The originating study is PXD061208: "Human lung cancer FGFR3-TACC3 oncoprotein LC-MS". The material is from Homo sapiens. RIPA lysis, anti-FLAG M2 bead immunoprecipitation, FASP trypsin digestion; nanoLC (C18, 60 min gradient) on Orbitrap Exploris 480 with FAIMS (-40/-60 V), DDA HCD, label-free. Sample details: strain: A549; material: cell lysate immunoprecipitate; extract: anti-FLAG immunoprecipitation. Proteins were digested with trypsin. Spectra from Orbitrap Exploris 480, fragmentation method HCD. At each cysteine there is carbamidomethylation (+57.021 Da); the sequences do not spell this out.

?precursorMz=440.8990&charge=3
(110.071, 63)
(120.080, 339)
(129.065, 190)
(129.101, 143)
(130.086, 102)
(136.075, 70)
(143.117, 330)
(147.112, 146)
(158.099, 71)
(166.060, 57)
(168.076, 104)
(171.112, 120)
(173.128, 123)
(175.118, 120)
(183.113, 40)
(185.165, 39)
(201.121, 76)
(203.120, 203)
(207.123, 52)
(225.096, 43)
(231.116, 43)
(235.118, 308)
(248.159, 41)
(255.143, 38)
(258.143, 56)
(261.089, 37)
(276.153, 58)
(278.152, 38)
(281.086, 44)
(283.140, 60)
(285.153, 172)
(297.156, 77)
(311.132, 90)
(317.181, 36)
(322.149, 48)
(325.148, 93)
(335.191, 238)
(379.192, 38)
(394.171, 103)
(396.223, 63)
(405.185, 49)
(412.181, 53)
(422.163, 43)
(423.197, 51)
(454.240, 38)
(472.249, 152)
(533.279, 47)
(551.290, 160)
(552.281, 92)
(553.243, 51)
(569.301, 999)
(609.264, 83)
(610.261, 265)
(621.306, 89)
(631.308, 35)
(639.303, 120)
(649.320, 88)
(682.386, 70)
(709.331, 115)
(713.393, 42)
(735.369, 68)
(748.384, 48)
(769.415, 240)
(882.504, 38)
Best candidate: GAVD[-18.0106]GGLSIPHSTK
Confidence: 85%
PTMs: dehydration on D4 | Monoisotopic mass: 1319.6834 Da | Error: -6.2 ppm | Explained intensity: 64% | Backbone bonds with an ion: 10 of 13 | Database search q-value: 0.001 | Species: Homo sapiens | Precursor neutral mass: 1319.675 Da
Peak assignments: 147.112 = y1 +K, 248.159 = y2 +T, 335.191 = y3 +S, 472.249 = y4 +H, 569.301 = y5 +P, 285.153 = y5^2+, 682.386 = y6 +I, 769.415 = y7 +S, 882.504 = y8 +L, 129.065 = b2 +GA, 325.148 = b4 +VD[-18.0106], 552.281 = b7 +GGL, 639.303 = b8 +S, 129.101 = y1-H2O, 130.086 = y1-NH3, 317.181 = y3-H2O, 454.240 = y4-H2O, 551.290 = y5-H2O, 276.153 = y5-H2O^2+, 297.156 = a4, 143.117 = int(AV-CO), 171.112 = int(AV), 173.128 = int(LS-CO), 183.113 = int(LS-H2O), 201.121 = int(LS), 207.123 = int(PH-CO), 225.096 = int(HS), 235.118 = int(PH), 258.143 = int(GLS), 311.132 = int(VD[-18.0106]GG), 322.149 = int(PHS), 423.197 = int(PHST), 110.071 = imm H